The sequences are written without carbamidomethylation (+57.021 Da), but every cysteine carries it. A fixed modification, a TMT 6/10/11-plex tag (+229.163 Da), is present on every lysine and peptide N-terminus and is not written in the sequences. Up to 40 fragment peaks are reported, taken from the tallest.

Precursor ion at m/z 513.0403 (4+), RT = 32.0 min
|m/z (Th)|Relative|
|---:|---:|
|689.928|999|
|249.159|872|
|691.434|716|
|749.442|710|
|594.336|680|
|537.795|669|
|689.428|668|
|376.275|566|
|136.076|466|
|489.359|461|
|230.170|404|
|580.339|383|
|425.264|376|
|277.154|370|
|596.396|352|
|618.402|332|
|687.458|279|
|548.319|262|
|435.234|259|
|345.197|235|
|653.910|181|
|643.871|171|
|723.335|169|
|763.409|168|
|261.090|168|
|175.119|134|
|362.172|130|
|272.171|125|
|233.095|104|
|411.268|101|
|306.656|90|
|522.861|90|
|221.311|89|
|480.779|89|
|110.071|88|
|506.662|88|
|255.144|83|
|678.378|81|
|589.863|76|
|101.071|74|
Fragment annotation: 175.119 [y(1) +R], 272.171 [y(2) +P], 435.234 [y(3) +Y], 548.319 [y(4) +I], 763.409 [y(6) +SQ], 537.795 [b(6)²⁺], 594.336 [b(7)²⁺ +I], 643.871 [b(8)²⁺ +V], 255.144 [y(2)-NH3], 678.378 [b(9)-H2O²⁺], 101.071 [Imm-Q], 136.076 [Imm-Y], 230.170 [tag ion]
Peptide: KDEEGGIVSQIYPR - very strong
Calculated monoisotopic mass: 2048.1308 Da
Order taken from the database: K1-G6, S9-Q10

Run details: Sample species: Oceanidesulfovibrio marinus. Conditions of this sample: run type: fraction series; strain: CS1; material: cells. The protease here was trypsin. Fragment spectra were generated by HCD and measured on Q Exactive Plus.